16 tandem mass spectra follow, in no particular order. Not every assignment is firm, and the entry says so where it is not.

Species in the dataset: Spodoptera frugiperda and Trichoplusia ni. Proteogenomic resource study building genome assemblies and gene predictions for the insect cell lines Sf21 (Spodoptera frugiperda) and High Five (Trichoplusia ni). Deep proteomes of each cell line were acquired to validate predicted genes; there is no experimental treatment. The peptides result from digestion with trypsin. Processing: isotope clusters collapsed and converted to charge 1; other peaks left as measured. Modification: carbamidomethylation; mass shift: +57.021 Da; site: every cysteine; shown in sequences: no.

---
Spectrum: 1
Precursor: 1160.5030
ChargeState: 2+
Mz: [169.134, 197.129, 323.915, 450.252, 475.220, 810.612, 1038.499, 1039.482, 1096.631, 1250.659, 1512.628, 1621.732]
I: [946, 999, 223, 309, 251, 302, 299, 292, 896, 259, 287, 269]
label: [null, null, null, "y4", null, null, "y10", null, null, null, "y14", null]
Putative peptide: SVPVYDFDDEDSSDADLTTTK
Assignment confidence: 60%
Runners-up: something else - 40%

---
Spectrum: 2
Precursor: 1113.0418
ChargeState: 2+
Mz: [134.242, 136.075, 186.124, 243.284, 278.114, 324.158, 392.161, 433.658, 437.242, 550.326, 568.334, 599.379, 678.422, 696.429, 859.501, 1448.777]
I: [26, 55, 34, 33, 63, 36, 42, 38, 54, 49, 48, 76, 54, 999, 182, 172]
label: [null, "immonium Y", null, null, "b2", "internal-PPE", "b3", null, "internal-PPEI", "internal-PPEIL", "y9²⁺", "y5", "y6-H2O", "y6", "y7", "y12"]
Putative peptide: YNNVDGNPSEYLYPPEILK
Assignment confidence: 90%

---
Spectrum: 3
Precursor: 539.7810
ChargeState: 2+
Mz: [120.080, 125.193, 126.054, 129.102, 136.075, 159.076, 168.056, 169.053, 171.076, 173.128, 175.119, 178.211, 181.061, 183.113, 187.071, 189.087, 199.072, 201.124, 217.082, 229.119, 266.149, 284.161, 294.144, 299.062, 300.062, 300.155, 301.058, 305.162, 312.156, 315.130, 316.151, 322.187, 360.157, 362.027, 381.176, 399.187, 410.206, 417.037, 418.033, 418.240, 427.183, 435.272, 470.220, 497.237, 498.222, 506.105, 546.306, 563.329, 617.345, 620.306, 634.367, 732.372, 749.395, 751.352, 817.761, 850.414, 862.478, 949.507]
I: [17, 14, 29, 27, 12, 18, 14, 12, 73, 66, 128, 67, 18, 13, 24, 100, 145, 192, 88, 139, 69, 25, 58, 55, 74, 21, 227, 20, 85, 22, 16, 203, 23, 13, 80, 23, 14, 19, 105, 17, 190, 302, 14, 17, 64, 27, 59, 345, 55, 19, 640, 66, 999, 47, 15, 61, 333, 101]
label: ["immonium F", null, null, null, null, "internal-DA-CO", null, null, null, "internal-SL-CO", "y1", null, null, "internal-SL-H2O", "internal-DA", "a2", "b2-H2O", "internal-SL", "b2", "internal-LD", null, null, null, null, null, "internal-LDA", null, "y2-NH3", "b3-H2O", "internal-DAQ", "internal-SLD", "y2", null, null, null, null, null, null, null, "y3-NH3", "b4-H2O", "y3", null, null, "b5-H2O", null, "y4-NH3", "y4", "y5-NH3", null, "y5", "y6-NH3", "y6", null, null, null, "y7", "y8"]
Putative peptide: ESLDAQLFR
Assignment confidence: 99%

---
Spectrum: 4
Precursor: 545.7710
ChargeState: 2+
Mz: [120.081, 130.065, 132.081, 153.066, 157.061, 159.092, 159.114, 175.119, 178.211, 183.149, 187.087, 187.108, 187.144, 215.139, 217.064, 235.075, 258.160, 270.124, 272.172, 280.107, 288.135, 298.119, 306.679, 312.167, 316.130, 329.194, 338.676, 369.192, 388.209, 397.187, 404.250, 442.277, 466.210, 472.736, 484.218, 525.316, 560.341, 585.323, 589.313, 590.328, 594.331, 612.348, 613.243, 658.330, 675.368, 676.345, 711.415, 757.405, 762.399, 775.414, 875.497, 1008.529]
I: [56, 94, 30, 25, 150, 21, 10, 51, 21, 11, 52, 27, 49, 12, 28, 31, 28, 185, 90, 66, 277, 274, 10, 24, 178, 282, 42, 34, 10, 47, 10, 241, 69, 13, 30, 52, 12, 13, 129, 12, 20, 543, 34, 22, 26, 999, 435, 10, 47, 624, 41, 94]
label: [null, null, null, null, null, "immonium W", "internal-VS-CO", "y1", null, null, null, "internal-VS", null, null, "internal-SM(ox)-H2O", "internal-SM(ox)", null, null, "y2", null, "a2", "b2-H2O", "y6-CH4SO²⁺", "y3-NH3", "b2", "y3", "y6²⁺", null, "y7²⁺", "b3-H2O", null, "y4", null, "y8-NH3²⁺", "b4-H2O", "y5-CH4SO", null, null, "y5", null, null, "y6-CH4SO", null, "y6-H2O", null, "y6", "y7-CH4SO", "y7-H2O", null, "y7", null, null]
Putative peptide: EWVSM(ox)LGPR
Assignment confidence: 99%

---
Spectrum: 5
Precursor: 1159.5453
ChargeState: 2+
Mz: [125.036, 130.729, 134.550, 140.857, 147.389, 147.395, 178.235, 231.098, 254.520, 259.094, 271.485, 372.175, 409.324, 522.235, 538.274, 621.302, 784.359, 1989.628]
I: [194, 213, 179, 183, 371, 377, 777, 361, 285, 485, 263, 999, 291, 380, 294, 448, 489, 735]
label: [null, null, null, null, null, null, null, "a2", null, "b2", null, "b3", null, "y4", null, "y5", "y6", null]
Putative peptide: EELLTNETLDFTQYVM(ox)NNK
Assignment confidence: 90%

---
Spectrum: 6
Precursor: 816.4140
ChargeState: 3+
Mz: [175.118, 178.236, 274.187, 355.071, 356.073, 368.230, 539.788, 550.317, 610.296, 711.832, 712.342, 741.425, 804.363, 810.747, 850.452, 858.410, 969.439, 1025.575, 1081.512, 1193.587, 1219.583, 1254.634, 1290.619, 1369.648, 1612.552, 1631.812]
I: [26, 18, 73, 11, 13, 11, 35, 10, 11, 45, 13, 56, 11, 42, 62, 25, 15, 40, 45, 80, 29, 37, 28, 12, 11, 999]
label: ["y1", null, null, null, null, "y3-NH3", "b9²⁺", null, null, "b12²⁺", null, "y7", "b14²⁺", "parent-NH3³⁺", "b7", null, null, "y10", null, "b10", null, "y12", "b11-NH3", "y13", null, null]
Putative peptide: RPRPVEDIDDNDNAVASPTPLR
Assignment confidence: 90%

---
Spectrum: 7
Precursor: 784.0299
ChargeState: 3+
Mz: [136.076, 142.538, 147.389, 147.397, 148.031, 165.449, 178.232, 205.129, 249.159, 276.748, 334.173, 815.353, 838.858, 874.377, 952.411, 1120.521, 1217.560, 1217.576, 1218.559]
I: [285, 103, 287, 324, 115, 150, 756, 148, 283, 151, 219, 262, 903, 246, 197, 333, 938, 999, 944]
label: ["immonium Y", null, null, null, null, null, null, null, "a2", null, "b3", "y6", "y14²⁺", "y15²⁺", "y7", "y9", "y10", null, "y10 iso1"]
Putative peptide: LYGVAVAPDSCPPAHSVCMYR
Assignment confidence: 90%

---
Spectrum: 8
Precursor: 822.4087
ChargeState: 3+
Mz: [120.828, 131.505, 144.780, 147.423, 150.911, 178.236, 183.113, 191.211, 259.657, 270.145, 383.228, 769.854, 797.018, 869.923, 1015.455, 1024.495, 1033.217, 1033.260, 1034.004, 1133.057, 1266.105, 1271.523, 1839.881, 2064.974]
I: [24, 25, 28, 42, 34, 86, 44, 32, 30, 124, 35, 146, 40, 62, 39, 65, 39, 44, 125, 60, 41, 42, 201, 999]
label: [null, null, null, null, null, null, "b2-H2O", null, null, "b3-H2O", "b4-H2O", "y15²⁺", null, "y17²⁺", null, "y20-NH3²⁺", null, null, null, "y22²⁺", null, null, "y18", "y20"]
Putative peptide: VTSLPQTTVSGSEGASIREDSTSR
Assignment confidence: 60%
Runners-up: something else - 40%

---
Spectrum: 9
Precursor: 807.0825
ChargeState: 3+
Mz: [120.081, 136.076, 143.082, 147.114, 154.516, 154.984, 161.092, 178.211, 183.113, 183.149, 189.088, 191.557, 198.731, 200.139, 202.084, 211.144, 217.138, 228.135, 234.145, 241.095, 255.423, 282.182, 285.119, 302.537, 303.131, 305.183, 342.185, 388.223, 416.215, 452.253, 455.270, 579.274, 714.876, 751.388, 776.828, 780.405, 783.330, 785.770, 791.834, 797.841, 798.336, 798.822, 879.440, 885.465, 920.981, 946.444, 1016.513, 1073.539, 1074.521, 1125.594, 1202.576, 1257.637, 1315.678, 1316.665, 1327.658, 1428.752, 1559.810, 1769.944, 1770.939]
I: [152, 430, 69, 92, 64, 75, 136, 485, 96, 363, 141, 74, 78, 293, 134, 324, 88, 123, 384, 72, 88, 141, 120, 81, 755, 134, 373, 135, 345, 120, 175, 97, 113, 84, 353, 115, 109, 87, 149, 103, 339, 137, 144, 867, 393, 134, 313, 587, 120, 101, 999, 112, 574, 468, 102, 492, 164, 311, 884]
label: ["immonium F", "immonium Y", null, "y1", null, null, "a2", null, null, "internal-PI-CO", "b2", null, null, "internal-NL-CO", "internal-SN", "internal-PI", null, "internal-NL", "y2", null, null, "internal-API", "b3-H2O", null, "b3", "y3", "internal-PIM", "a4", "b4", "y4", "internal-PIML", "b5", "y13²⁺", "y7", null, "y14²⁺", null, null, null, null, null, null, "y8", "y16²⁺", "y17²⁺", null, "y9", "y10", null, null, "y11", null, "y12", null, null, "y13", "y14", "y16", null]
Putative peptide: TSNLYAPIMLLEGHQGEIFASK
Assignment confidence: 99%

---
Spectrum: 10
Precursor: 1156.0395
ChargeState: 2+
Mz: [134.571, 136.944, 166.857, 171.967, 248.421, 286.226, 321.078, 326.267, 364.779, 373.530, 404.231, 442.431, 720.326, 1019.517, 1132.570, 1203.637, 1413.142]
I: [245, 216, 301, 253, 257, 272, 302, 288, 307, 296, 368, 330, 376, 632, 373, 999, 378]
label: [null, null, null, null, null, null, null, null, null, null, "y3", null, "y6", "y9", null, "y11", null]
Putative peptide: SSM(ox)GLDGESDLALSLVSDNTQR
Assignment confidence: 60%
Runners-up: something else - 40%

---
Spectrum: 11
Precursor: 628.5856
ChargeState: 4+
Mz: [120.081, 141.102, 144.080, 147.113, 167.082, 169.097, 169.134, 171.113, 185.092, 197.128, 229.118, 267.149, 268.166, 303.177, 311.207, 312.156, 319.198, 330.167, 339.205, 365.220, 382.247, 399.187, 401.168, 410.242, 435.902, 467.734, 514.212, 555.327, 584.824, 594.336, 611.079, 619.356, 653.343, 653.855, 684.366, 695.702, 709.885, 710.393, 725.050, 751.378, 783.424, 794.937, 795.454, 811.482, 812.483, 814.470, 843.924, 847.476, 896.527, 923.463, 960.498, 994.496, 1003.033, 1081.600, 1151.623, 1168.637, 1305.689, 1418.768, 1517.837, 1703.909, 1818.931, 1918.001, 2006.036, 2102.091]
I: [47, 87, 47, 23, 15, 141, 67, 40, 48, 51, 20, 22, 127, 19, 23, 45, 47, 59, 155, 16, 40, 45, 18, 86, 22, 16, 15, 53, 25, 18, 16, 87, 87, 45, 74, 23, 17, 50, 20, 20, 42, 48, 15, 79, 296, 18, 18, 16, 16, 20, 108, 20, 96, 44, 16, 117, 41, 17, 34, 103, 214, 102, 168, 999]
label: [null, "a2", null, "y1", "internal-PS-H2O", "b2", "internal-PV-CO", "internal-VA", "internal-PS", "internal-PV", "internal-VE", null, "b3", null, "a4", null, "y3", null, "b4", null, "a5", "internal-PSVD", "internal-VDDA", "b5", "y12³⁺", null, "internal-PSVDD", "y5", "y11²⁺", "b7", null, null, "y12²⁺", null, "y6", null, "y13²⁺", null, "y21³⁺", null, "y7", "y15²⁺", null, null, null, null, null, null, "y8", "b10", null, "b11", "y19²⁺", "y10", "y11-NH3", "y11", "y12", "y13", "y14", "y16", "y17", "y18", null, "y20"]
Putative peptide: APVAAPSVDDAVIHSGQLVEHVTAK
Assignment confidence: 99%

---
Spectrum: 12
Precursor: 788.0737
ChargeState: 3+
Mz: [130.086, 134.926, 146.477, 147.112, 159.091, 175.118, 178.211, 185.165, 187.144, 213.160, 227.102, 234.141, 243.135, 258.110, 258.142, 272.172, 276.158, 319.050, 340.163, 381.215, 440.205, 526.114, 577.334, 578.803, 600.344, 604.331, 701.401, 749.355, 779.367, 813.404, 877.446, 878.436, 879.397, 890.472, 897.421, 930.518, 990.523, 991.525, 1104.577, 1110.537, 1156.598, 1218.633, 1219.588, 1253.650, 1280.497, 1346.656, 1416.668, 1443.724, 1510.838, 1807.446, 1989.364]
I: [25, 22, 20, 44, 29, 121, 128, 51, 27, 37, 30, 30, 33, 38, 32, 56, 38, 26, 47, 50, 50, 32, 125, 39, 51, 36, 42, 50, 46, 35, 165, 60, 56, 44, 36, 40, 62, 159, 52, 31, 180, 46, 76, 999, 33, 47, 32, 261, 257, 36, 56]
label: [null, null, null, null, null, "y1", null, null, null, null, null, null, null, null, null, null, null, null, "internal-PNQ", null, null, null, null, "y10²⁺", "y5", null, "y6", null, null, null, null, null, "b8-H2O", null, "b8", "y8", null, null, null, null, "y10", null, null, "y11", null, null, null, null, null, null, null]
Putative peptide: MPIDPNQTVLPPETQTPTINR
Assignment confidence: 90%

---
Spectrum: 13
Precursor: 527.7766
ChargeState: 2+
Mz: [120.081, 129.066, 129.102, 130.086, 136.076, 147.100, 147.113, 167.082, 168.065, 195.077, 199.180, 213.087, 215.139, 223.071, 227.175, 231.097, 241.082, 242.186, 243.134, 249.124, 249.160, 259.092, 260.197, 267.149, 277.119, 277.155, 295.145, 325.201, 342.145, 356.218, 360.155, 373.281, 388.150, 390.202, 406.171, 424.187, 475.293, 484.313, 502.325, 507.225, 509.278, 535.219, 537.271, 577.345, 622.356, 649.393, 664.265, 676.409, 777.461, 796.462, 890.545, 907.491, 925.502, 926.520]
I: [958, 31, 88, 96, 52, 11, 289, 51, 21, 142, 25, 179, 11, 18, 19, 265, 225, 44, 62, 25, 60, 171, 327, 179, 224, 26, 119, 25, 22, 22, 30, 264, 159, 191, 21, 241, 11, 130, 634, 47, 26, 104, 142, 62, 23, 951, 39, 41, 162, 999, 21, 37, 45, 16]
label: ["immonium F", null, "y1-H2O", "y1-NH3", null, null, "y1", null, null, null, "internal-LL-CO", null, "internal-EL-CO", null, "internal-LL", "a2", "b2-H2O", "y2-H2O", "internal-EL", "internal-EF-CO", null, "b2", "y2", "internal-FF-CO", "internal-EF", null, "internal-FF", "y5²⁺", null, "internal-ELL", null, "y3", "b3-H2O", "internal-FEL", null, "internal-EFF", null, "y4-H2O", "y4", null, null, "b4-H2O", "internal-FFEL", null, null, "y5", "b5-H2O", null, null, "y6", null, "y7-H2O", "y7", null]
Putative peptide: EEFFELLK
Assignment confidence: 95%
Runners-up: EEFFEILK - 5%
Mass alone cannot separate the I and L versions.

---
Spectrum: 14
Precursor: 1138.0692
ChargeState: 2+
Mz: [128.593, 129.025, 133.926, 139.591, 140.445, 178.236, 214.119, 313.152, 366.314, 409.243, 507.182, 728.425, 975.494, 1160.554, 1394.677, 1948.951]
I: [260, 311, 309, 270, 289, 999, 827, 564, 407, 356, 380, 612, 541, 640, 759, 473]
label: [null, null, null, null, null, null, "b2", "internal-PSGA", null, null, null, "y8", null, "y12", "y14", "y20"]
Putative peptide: VNLPSGALESFGMDEPTVAAAAK
Assignment confidence: 60%
Runners-up: something else - 40%

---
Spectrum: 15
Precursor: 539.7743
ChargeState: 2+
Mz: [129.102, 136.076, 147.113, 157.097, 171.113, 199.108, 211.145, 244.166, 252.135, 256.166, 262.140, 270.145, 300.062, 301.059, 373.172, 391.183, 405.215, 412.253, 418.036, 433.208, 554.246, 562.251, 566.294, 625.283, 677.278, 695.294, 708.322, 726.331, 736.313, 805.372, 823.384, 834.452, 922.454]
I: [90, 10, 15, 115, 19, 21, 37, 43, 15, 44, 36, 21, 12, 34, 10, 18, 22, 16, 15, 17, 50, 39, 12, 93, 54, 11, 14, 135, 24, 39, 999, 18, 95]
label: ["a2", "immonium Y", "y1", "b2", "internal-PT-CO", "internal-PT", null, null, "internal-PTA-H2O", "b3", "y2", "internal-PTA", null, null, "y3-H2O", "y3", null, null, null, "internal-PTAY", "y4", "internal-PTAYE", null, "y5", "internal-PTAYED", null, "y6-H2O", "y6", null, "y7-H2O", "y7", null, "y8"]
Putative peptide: GVVPTAYEDK
Assignment confidence: 99%

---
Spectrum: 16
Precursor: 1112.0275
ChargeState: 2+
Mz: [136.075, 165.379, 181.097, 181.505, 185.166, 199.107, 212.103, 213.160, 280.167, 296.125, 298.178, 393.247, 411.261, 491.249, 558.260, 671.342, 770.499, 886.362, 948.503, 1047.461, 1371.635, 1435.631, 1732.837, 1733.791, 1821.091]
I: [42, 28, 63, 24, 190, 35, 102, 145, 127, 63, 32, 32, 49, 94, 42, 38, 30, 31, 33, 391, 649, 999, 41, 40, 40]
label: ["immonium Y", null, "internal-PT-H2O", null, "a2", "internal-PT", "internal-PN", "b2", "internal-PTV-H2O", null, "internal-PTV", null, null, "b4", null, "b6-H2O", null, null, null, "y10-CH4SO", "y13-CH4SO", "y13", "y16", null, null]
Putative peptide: IVYDPTVPNIPESM(ox)NTSSDK
Assignment confidence: 60%
Runners-up: something else - 40%